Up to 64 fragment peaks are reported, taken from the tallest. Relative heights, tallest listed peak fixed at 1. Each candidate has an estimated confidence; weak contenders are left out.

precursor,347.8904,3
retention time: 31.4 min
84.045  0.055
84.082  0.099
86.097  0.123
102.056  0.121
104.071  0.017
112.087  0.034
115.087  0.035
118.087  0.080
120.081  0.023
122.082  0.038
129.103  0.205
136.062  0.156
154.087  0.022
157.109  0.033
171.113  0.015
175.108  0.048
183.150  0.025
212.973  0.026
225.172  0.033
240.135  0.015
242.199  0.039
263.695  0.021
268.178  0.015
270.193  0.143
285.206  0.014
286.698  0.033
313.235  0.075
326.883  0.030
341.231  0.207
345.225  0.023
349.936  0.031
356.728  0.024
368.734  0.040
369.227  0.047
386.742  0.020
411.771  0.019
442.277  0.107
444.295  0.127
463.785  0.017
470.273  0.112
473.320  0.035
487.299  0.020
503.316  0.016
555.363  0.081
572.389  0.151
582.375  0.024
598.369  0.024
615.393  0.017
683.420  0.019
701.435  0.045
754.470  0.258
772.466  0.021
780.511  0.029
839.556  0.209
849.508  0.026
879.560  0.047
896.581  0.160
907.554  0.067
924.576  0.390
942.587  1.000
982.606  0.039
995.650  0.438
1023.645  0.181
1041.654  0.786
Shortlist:
  RLAEKRIGV (almost certain)
Modifications: none; Elemental formula: C45H84N16O12; Calculated mass: 1040.6455 Da; Explained intensity: 55%; Backbone bonds with an ion: 7 of 8; Protein match: Terminal nucleotidyltransferase 5A (TENT5A, Q96IP4); Position in protein: 107-115; Taxon: Homo sapiens; Order not fixed by the main ion series: R1-L2
Fragment ions: 84.045 = immonium E-18, 84.082 = immonium K-17, 86.097 = immonium L/I, 102.056 = immonium E, 112.087 = immonium R-17, 118.087 = y1, 175.108 = y2, 242.199 = a2, 270.193 = b2, 286.698 = y5^2, 313.235 = a3, 341.231 = b3, 368.734 = b6-18^2, 369.227 = b6-17^2, 386.742 = y7^2, 442.277 = a4, 444.295 = y4, 470.273 = b4, 555.363 = y5-17, 572.389 = y5, 598.369 = b5, 683.420 = y6-18, 701.435 = y6, 754.470 = b6, 772.466 = y7, 896.581 = a8, 907.554 = b8-17, 924.576 = b8, 1041.654 = p

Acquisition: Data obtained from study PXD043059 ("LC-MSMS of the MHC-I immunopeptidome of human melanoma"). Source species: Homo sapiens. Experimental condition: extract: MHC class I immunoprecipitated peptides. Was there a digestion step? No, the peptides were measured without protease treatment. Instrument: orbitrap.